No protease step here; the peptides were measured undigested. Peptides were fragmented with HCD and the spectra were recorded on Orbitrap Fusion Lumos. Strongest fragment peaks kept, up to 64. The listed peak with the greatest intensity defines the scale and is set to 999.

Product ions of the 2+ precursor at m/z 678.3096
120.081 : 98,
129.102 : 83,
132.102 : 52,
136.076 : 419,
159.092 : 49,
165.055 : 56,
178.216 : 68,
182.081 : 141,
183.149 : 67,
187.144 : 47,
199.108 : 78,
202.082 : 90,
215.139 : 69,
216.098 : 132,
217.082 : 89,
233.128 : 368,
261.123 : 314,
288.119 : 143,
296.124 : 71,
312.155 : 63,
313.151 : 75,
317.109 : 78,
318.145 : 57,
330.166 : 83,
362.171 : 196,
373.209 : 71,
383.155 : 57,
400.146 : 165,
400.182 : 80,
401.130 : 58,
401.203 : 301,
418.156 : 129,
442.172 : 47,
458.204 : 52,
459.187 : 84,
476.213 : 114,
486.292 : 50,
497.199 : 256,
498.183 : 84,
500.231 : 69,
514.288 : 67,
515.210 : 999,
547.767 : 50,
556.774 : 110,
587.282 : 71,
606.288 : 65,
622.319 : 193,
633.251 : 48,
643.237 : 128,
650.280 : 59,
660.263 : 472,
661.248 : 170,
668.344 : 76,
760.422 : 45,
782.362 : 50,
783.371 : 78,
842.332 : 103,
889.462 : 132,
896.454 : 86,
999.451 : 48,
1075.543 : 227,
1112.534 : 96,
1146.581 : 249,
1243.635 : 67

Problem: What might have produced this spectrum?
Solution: ITDAIWGSESNY
Est. probability: 0.99

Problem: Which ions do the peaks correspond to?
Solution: 136.076 imm(Y); 401.203 b4; 182.081 y1; 842.332 y7; 330.166 b3; 296.124 y2; 373.209 a4; 215.139 b2; 514.288 b5; 312.155 b3-H2O; 383.155 y3; 486.292 a5; 159.092 imm(W); 187.144 a2
Further peaks fit a co-eluting peptide: LPAWEERETIL/2 at m/z 678.86, with 132.102 y1; 760.422 y6; 889.462 y7; 1075.543 y8; 1112.534 b9; 1146.581 y9; 1243.635 y10